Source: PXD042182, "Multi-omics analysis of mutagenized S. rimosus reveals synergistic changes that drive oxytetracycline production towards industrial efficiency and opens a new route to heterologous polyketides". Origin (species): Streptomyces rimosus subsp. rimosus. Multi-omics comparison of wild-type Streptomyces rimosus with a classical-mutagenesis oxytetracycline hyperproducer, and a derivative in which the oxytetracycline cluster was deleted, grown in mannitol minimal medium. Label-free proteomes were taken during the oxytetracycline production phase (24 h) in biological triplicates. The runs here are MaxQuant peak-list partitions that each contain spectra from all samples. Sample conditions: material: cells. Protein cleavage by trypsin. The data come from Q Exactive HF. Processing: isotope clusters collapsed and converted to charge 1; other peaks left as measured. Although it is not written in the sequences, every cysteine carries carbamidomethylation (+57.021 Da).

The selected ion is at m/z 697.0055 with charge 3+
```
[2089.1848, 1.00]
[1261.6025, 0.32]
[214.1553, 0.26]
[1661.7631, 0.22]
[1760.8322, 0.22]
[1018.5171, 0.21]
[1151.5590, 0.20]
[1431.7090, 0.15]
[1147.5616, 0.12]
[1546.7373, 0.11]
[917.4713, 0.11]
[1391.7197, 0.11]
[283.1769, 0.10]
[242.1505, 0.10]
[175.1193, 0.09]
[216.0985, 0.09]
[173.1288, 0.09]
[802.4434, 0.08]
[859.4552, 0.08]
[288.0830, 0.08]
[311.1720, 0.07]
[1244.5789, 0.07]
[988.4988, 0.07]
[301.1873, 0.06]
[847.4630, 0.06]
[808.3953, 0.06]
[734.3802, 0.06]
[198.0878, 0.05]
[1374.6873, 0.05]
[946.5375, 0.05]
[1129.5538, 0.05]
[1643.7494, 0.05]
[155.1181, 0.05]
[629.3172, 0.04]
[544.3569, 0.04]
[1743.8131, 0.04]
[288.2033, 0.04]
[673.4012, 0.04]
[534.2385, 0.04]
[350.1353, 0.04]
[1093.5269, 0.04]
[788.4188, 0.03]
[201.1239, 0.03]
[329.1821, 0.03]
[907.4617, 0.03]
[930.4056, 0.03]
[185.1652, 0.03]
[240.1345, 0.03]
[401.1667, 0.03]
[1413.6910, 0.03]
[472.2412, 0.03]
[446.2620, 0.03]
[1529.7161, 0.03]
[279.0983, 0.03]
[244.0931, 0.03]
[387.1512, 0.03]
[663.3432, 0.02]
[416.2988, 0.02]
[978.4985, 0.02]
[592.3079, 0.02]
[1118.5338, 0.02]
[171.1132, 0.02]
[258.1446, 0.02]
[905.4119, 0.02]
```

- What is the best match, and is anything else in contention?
  1. AGSIVDDGLNETDEEQKLR - confident

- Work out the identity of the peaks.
  171.1132 [GL internal], 173.1288 [SI-CO internal], 175.1193 [y1], 198.0878 [b3-H2O], 201.1239 [SI internal], 216.0985 [b3], 240.1345 [GSI-H2O internal], 244.0931 [NE internal], 258.1446 [GSI internal], 288.0830 [DDG internal], 288.2033 [y2], 301.1873 [a4], 311.1720 [b4-H2O], 329.1821 [b4], 387.1512 [EEQ internal], 401.1667 [DDGL internal], 416.2988 [y3], 544.3569 [y4], 673.4012 [y5], 802.4434 [y6], 917.4713 [y7], 1018.5171 [y8], 1129.5538 [y9-H2O], 1147.5616 [y9], 1244.5789 [y10-NH3], 1261.6025 [y10], 1374.6873 [y11], 1413.6910 [y12-H2O], 1431.7090 [y12], 1529.7161 [y13-NH3], 1546.7373 [y13], 1643.7494 [y14-H2O], 1661.7631 [y14], 1743.8131 [y15-NH3], 1760.8322 [y15]

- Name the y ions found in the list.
  y1, y2, y3, y4, y5, y6, y7, y8, y9, y10, y11, y12, y13, y14 and y15.